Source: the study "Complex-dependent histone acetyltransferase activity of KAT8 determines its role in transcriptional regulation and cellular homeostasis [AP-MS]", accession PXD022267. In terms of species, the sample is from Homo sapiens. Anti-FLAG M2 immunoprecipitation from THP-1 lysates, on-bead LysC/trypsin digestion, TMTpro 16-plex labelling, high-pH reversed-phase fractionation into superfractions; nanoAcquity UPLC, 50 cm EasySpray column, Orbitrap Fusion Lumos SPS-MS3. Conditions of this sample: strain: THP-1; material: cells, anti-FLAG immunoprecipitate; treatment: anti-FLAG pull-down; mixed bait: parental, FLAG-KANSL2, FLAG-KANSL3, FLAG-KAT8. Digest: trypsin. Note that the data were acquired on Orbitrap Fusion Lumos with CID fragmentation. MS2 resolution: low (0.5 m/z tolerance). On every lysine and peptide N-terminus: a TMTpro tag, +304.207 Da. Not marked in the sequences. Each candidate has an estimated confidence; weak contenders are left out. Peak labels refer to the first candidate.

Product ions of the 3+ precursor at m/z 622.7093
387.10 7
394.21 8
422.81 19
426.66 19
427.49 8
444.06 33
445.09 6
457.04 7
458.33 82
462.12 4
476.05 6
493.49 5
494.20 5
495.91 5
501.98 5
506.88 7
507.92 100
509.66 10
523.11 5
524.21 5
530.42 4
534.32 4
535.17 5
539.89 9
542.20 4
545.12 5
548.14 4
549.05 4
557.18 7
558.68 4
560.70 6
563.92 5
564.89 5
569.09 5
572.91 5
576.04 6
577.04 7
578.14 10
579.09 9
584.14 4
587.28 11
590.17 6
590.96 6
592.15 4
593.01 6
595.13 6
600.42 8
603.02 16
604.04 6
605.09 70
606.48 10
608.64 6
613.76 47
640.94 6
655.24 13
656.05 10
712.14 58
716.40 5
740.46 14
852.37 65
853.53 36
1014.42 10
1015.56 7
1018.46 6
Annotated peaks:
- 387.10: y3 +PDR
- 444.06: y4 +G
- 557.18: y5 +L
- 852.37: y8 +PVV
- 426.66: y8++
- 394.21: b5++
- 422.81: b6++ +G
- 458.33: b7++ +A
- 1014.42: b8 +V
- 507.92: b8++
- 655.24: b11++ +PVV
- 712.14: b12++ +L
- 740.46: b13++ +G
- 462.12: a2
- 445.09: y4 isotope
- 853.53: y8 isotope
- 1015.56: b8 isotope
Peptide call: NALLAGAVPVVLGPDR
Confidence: 99%
Modified residues: only the fixed ones | Mass error: +0.1 ppm | Intensity explained: 55% | Bonds covered: 7 of 15 | Protein match: Alpha-(1,3)-fucosyltransferase 4 (FUT4, P22083) | Neutral mass: 1865.106 Da